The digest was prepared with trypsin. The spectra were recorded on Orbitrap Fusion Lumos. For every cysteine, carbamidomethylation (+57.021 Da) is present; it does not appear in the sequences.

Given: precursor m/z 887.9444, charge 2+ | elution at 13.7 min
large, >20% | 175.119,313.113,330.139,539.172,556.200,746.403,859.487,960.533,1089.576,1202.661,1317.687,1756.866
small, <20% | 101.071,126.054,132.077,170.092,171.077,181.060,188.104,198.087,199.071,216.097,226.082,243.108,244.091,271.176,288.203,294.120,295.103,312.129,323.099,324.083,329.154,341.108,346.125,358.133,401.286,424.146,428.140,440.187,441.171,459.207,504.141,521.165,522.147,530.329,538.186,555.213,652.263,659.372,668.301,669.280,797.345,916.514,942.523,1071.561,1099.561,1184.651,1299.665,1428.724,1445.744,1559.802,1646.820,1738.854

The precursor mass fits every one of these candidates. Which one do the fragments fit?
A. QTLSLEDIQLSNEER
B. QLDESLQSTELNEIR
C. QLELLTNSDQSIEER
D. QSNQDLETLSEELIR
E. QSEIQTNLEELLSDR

Choose D, QSNQDLETLSEELIR. Matched b and y ion counts: 2 for A, 4 for B, 2 for C, 15 for D and 5 for E.

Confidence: 99%
Assigned peaks: 101.071: a1, 175.119: y1, 188.104: a2, 198.087: b2-H2O, 199.071: b2-NH3, 216.097: b2, 243.108: int. NQ, 244.091: int. QD, 271.176: y2-NH3, 288.203: y2, 312.129: b3-H2O, 313.113: b3-NH3, 330.139: b3, 346.125: int. SEE, 358.133: int. NQD, 401.286: y3, 440.187: b4-H2O, 441.171: b4-NH3, 459.207: int. DLET, 530.329: y4, 555.213: b5-H2O, 556.200: b5-NH3, 659.372: y5, 668.301: b6-H2O, 669.280: b6-NH3, 746.403: y6, 797.345: b7-H2O, 859.487: y7, 942.523: y8-H2O, 960.533: y8, 1071.561: y9-H2O, 1089.576: y9, 1184.651: y10-H2O, 1202.661: y10, 1299.665: y11-H2O, 1317.687: y11, 1428.724: y12-NH3, 1445.744: y12, 1646.820: y14